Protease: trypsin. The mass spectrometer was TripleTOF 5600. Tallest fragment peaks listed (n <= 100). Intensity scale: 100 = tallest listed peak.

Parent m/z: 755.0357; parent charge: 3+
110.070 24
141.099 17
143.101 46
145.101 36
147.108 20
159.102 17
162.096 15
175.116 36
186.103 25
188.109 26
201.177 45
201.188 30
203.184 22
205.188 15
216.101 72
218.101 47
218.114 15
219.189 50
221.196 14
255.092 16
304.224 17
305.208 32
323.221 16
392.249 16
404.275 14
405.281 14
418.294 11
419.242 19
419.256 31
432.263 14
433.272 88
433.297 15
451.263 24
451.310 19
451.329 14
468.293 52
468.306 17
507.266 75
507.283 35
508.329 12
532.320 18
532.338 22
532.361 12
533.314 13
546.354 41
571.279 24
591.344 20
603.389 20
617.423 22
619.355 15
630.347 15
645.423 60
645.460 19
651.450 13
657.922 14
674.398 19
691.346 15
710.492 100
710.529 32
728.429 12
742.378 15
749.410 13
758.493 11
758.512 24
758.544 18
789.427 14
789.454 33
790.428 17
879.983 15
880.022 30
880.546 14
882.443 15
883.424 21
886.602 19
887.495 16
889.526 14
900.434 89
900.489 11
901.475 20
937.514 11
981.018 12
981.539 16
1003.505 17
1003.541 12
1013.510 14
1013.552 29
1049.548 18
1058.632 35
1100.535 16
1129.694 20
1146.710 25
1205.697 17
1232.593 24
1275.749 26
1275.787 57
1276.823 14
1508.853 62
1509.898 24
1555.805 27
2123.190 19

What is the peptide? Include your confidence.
{"[+304.2054]-QLGADVDC[+57.0215]SLGTNC[+57.0215]PPVR": "high"}

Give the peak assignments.
| m/z | ion |
|---|---|
| 175.116 | y1 |
| 405.281 | a1 |
| 433.272 | b1 |
| 451.263 | y4-NH3 |
| 468.293 | y4 |
| 507.266 | y9(2+) |
| 546.354 | b2 |
| 603.389 | b3 |
| 742.378 | y6 |
| 789.454 | b5 |
| 882.443 | y8-H2O |
| 883.424 | y8-NH3 |
| 900.434 | y8 |
| 1003.541 | b7 |
| 1013.510 | y9 |
| 1100.535 | y10 |
| 1232.593 | b9-H2O |

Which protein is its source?
3-phosphoshikimate 1-carboxyvinyltransferase (Ahy_A02g006334, A0A445E9D3), residues 224 to 241; the same sequence is also encoded elsewhere (other genes: 1).

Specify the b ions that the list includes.
b1, b2, b3, b5 and b7.

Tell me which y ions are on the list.
y1, y4, y6, y8, y9 and y10.

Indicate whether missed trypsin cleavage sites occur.
Missed cleavages: none.